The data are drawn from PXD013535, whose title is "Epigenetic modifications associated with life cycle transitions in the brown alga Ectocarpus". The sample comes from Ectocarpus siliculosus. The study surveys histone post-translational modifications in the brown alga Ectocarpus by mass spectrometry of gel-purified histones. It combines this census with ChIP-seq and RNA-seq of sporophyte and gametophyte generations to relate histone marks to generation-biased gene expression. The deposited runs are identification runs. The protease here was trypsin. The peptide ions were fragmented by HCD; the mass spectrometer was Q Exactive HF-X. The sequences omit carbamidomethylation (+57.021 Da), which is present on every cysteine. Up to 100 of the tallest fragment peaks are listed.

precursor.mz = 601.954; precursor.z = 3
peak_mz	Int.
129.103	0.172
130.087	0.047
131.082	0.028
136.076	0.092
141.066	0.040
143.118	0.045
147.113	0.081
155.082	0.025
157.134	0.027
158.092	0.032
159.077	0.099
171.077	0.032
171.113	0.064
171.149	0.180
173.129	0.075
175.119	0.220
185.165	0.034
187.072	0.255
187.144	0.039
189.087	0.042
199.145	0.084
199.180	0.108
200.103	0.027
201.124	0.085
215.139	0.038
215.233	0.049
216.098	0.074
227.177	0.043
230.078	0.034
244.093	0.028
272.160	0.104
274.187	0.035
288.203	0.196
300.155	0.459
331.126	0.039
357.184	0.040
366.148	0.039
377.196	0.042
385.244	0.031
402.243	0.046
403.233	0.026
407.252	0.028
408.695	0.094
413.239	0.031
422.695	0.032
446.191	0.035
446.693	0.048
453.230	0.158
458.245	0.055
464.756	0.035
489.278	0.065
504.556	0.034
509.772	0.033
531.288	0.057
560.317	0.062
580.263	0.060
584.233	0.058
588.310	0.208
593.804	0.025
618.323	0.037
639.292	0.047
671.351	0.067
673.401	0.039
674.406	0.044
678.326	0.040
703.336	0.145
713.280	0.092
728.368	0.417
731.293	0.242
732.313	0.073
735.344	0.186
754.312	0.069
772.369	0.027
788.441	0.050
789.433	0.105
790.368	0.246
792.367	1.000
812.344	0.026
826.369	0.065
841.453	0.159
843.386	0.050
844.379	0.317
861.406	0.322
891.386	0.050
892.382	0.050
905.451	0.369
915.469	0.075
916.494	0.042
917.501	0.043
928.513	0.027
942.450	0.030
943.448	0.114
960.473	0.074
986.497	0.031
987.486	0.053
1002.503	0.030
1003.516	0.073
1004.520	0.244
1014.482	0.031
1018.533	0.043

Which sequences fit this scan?
ESDRNELVASDGQDLR (prob. 99%)

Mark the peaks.
y1 175.119, y2 288.203, y3 403.233, y4 531.288, y5 588.310, y6 703.336, y7 790.368, y8 861.406, y9 960.473, b6 731.293, b6++ 366.148, b7 844.379, b7++ 422.695, b8 943.448, b9 1014.482, y1-NH3 158.092, y13-NH3++ 728.368, b6-H2O 713.280, b7-H2O 826.369, a2 189.087, int(ASDG) 331.126
Probably mixed in: GEILGGM[Oxidation]EQVR (2+, m/z 602.80): b2 187.072, y2 274.187, b3 300.155, y3 402.243, b4 413.239, y5 678.326, y6 735.344, y7 792.367, y8 905.451, y9 1018.533